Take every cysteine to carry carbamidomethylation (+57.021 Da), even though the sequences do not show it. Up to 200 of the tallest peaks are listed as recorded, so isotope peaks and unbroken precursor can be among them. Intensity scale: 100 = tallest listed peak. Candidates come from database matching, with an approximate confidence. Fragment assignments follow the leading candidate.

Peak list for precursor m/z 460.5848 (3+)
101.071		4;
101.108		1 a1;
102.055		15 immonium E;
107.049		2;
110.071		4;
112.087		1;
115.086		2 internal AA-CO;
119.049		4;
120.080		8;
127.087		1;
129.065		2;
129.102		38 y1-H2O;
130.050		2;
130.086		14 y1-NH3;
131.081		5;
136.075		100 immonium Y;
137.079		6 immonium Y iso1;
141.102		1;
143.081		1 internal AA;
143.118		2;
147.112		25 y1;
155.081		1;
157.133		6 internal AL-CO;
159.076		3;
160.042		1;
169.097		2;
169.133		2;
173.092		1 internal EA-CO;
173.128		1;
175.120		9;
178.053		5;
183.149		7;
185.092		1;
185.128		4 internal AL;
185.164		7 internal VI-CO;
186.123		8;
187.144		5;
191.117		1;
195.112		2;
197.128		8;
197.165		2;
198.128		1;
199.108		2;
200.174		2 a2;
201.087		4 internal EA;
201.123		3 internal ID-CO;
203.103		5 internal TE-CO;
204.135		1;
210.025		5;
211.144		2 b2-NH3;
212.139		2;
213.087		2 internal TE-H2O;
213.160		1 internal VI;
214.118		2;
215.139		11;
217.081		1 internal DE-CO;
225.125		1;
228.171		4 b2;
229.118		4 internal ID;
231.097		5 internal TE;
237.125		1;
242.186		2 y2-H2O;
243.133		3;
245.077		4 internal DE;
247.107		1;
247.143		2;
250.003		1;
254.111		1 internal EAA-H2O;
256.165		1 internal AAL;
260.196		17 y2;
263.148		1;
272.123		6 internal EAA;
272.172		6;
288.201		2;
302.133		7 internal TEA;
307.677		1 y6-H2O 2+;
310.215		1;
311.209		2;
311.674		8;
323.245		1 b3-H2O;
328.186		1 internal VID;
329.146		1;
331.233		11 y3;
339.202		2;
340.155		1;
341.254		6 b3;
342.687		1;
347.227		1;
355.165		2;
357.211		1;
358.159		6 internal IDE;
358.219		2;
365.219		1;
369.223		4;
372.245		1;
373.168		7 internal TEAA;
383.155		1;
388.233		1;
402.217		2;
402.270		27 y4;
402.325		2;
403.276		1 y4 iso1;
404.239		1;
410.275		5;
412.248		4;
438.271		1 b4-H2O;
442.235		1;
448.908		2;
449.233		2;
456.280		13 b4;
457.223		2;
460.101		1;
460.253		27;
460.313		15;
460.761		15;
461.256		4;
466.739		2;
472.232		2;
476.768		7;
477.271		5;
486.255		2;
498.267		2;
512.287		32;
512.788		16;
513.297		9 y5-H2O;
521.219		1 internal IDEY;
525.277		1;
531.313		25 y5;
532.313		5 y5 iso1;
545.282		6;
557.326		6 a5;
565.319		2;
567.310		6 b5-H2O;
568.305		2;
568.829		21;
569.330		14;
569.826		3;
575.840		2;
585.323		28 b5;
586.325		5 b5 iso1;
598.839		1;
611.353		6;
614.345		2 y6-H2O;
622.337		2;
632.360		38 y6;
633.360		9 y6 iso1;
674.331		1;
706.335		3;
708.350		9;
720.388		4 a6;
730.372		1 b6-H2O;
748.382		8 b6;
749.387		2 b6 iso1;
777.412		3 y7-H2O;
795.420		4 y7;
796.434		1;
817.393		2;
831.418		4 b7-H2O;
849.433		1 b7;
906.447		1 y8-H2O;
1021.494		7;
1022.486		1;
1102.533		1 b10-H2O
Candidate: KVIDEYTEAALK (confidence 0.99)
Molecular formula: C62H102N14O21 | Intensity explained: 57% | Backbone bonds with an ion: 10 of 11 | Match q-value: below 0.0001 | Neutral mass: 1378.733 Da

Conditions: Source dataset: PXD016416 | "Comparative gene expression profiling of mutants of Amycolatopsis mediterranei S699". The sample was sourced from Amycolatopsis mediterranei S699. The digestion used trypsin. The mass spectrometer used for acquisition was Q Exactive.